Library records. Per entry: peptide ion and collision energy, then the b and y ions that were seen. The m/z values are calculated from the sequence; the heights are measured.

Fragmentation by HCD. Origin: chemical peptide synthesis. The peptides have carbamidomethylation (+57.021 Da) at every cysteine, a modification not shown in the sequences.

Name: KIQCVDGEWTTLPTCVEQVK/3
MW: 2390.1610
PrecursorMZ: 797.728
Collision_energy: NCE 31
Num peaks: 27
147.113 5 y1
246.181 2 y2
370.245 4 b3
374.240 4 y3
465.721 1 b8^2+
480.745 26 y8^2+
503.282 7 y4
530.276 2 b4
537.287 4 y9^2+
558.761 5 b9^2+
602.351 5 y5
609.285 3 b10^2+
629.344 5 b5
744.371 6 b6
762.381 9 y6
801.392 3 b7
863.429 11 y7
930.435 34 b8
931.454 9 y16^2+
960.482 100 y8
1073.566 9 y9
1116.514 10 b9
1174.614 7 y10
1217.562 2 b10
1275.661 2 y11
1318.610 4 b11
1431.694 4 b12

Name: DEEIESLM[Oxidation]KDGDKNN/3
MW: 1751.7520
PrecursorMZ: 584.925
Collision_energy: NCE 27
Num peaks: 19
133.061 20 y1
245.077 84 b2
247.104 9 y2
374.119 52 b3
375.199 5 y3
395.688 7 y7^2+
469.206 10 y8^2+
487.203 7 b4
490.226 3 y4
525.748 5 y9^2+
547.247 12 y5
569.264 37 y10^2+
633.785 80 y11^2+
662.274 7 y6
690.327 83 y12^2+
754.849 100 y13^2+
790.369 4 y7
937.404 4 y8
1137.521 4 y10

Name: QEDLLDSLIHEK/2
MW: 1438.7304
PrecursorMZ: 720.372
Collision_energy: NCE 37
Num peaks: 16
147.113 6 y1
258.108 13 b2
276.155 18 y2
373.135 18 b3
413.214 100 y3
486.219 4 b4
526.298 22 y4
599.304 1 b5
639.382 6 y5
647.320 2 b11^2+
726.414 26 y6
841.441 39 y7
954.525 23 y8
1067.609 5 y9
1182.636 9 y10
1311.679 2 y11

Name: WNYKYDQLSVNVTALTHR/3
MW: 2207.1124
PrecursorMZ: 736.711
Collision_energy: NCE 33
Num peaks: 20
175.119 31 y1
299.177 3 y5^2+
301.130 17 b2
312.178 3 y2
349.701 3 y6^2+
413.226 17 y3
464.193 8 b3
499.722 3 b7^2+
526.310 25 y4
597.347 42 y5
599.780 5 b9^2+
698.394 100 y6
797.463 29 y7
870.378 3 b6
911.506 59 y8
998.437 12 b7
1010.574 14 y9
1097.606 24 y10
1111.521 5 b8
1198.553 3 b9

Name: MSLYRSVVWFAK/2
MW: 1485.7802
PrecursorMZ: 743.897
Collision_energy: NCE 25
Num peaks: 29
147.113 73 y1
218.150 100 y2
219.080 5 b2
332.164 3 b3
365.218 73 y3
419.218 2 b7^2+
468.752 5 b8^2+
495.227 2 b4
551.298 62 y4
561.792 34 b9^2+
578.319 2 y9^2+
634.861 10 y10^2+
635.326 23 b10^2+
650.366 18 y5
651.328 9 b5
670.845 14 b11^2+
678.377 12 y11^2+
738.360 4 b6
749.434 3 y6
836.466 10 y7
837.429 20 b7
936.497 98 b8
992.568 4 y8
1122.576 96 b9
1155.631 4 y9
1268.715 2 y10
1269.645 76 b10
1340.682 74 b11
1355.747 3 y11

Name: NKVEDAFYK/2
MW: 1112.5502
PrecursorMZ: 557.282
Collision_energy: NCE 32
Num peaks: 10
147.113 100 y1
243.145 32 b2
310.176 43 y2
342.214 26 b3
457.245 18 y3
500.261 18 y8^2+
528.282 35 y4
643.309 42 y5
772.351 70 y6
871.420 82 y7

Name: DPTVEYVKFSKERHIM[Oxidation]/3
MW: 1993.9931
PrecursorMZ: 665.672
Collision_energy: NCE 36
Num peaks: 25
166.053 46 y1
213.087 79 b2
279.137 25 y2
314.135 100 b3
351.174 5 y5^2+
413.203 9 b4
415.221 4 y6^2+
416.196 16 y3
458.737 7 y7^2+
532.271 23 y8^2+
542.246 11 b5
572.297 23 y4
596.319 56 y9^2+
645.853 37 y10^2+
701.340 25 y5
705.309 5 b6
727.385 46 y11^2+
791.906 88 y12^2+
829.435 16 y6
841.440 53 y13^2+
891.964 53 y14^2+
916.467 42 y7
1063.535 42 y8
1191.630 19 y9
1290.699 4 y10

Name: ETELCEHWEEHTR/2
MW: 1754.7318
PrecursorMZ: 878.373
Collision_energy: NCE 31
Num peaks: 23
175.119 22 y1
231.098 7 b2
276.167 23 y2
360.140 37 b3
413.226 46 y3
473.224 7 b4
497.728 18 y7^2+
542.268 43 y4
633.255 9 b5
642.265 42 y9^2+
671.311 59 y5
698.807 80 y10^2+
763.328 43 y11^2+
813.852 29 y12^2+
857.390 100 y6
899.356 39 b7
994.449 100 y7
1085.436 7 b8
1123.492 50 y8
1214.478 22 b9
1283.522 67 y9
1343.521 16 b10
1396.606 8 y10

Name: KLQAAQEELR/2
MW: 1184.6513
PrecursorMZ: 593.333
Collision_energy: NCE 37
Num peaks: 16
175.119 23 y1
242.186 10 b2
288.203 37 y2
370.245 7 b3
417.246 13 y3
441.282 3 b4
512.319 3 b5
546.288 12 y4
640.378 1 b6
674.347 19 y5
745.384 45 y6
769.420 2 b7
816.421 80 y7
898.463 2 b8
944.480 100 y8
1057.564 70 y9

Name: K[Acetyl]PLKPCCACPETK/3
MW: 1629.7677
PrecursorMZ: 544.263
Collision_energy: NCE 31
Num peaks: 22
147.113 12 y1
248.160 23 y2
268.166 7 b2
381.250 9 b3
463.733 4 b7^2+
474.256 18 y4
499.252 4 b8^2+
509.345 3 b4
561.722 24 y9^2+
579.267 8 b9^2+
625.770 32 y10^2+
634.286 7 y5
682.312 16 y11^2+
692.315 5 b11^2+
705.324 8 y6
730.838 100 y12^2+
865.354 6 y7
997.496 5 b8
1025.385 2 y8
1122.438 61 y9
1157.526 5 b9
1250.533 3 y10

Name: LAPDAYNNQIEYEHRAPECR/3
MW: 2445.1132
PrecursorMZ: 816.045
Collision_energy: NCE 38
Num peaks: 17
175.119 28 y1
185.128 9 b2
335.150 36 y2
463.225 39 y7^2+
561.245 31 y4
609.278 36 y9^2+
632.282 32 y5
673.799 27 y10^2+
730.341 35 y11^2+
794.370 32 y12^2+
851.392 45 y13^2+
908.413 100 y14^2+
925.442 14 y7
989.945 56 y15^2+
1025.463 69 y16^2+
1082.977 48 y17^2+
1131.503 20 y18^2+

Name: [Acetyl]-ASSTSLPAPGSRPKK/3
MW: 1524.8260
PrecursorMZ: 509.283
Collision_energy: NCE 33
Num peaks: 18
147.113 7 y1
201.087 13 b2
288.119 4 b3
372.261 3 y3
385.238 100 y7^2+
420.756 11 y8^2+
469.283 94 y9^2+
525.825 18 y10^2+
569.341 10 y11^2+
615.394 2 y5
619.864 9 y12^2+
663.380 5 y13^2+
672.415 10 y6
706.896 4 y14^2+
769.468 83 y7
840.505 13 y8
937.558 51 y9
1050.642 1 y10